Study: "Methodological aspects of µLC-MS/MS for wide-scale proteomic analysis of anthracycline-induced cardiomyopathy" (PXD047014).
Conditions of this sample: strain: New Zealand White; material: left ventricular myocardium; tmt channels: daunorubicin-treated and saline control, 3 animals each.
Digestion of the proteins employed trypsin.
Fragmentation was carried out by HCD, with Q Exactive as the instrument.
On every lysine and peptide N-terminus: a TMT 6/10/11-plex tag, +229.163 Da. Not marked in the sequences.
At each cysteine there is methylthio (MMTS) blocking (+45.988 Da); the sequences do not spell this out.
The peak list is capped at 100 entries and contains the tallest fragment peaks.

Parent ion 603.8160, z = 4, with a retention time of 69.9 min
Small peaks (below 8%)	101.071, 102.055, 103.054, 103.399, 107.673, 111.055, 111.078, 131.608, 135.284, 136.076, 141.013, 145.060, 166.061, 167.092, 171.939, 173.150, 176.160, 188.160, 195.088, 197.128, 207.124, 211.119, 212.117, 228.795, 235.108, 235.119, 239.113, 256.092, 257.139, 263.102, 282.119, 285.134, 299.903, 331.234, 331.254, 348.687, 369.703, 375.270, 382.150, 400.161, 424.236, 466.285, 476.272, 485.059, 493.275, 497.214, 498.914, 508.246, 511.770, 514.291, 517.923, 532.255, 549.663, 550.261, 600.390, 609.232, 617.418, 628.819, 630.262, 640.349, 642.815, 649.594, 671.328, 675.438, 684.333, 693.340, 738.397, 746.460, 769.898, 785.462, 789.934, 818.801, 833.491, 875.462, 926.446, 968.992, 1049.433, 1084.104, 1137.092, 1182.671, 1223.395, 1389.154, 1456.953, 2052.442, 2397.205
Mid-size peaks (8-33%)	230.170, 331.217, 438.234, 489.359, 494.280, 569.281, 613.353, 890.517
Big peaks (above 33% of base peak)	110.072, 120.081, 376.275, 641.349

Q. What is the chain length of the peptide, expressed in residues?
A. Number of residues: 16.

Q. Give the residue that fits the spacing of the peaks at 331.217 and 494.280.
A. Observed 163.063, residue mass 163.063, matched to tyrosine (Y).

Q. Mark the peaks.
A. 376.275 y1, 489.359 y2, 617.418 y3, 746.460 y4, 833.491 y5, 890.517 y6, 514.291 y7(2+), 331.217 b1, 494.280 b2, 641.349 b3, 738.397 b4, 875.462 b5, 438.234 b5(2+), 511.770 b6(2+), 569.281 b7(2+), 642.815 b8(2+), 693.340 b9(2+), 508.246 b10(3+), 600.390 y3-NH3, 476.272 b2-H2O, 684.333 b9-H2O(2+), 466.285 a2, 613.353 a3, 145.060 int(GS), 167.092 int(HG-CO), 195.088 int(HG), 207.124 int(PH-CO), 211.119 int(TH-CO), 235.108 int(FD-CO), 235.119 int(PH), 239.113 int(TH), 257.139 int(HF-CO), 263.102 int(FD), 282.119 int(HGS), 285.134 int(HF), 400.161 int(HFD), 497.214 int(PHFD), 101.071 Q immonium, 102.055 E immonium, 110.072 H immonium, 120.081 F immonium, 136.076 Y immonium, 230.170 tag ion

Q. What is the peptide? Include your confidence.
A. TYFPHFDFTHGSEQIK
Reliability: 99%
Other possibilities: n/a

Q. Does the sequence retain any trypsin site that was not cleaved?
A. The peptide contains none.

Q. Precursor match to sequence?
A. The theoretical value, m/z 603.8152, yields a relative error of +1.4 ppm.

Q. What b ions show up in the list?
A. b1, b2, b3, b4, b5, b6, b7, b8, b9 and b10.

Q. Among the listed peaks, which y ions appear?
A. y1, y2, y3, y4, y5, y6 and y7.